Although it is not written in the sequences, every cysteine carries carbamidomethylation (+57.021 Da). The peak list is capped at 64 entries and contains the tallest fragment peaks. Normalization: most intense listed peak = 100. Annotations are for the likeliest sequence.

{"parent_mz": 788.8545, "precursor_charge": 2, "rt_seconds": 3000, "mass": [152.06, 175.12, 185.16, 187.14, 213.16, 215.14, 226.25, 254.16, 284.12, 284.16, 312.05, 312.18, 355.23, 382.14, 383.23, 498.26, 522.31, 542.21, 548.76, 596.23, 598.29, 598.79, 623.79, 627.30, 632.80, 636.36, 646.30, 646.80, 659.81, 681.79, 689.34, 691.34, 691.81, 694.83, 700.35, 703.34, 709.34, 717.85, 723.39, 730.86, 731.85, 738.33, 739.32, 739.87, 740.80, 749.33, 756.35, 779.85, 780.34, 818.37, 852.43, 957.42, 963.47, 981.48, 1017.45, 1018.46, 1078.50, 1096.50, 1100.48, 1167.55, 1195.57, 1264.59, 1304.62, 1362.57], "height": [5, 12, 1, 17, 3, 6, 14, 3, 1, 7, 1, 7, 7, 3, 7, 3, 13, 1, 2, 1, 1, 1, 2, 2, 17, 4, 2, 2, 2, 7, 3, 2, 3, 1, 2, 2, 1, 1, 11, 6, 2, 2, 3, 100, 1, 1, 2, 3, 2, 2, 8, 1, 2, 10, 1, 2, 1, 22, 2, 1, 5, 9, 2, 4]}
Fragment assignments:
175.12 y1 +R
312.18 y2 +H
522.31 y4 +PI
636.36 y5 +N
723.39 y6 +S
852.43 y7 +E
981.48 y8 +E
1096.50 y9 +D
548.76 y9(2+)
1195.57 y10 +V
598.29 y10(2+)
1362.57 y11 +S(+79.97)
681.79 y11(2+)
738.33 y12(2+) +I
215.14 b2 +TI
382.14 b3 +S(+79.97)
596.23 b5 +VD
963.47 y8-H2O
1078.50 y9-H2O
1264.59 y11-H3PO4
632.80 y11-H3PO4(2+)
689.34 y12-H3PO4(2+)
284.16 b3-H3PO4
383.23 b4-H3PO4
498.26 b5-H3PO4
627.30 b6-H3PO4
756.35 b7-H3PO4
957.42 b9-H3PO4
1167.55 b11-H3PO4
1304.62 b12-H3PO4
187.14 a2
739.87 precursor-H3PO4(2+)
779.85 precursor-H2O(2+)
780.34 precursor-NH3(2+)
598.79 y10(2+)+i
Possible sequences:
- TIS(+79.97)VDEESNPIHR [99%]
Theoretical neutral mass: 1575.6930 Da
Precursor error: +0.9 ppm
Intensity explained: 80%
Cleavages seen: 11 of 12
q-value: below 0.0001
Precursor neutral mass: 1575.694 Da

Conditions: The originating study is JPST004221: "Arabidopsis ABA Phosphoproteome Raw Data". This sample is of Arabidopsis thaliana origin. Experimental condition: strain: Col-0; genotype: wild type; material: shoot; treatment: abscisic acid (ABA); dose: 50 µM; time: 90 min; extract: phosphopeptide enrichment (HAMMOC). The protein sample was treated with trypsin for digestion. MS/MS on Q Exactive, fragmentation by HCD.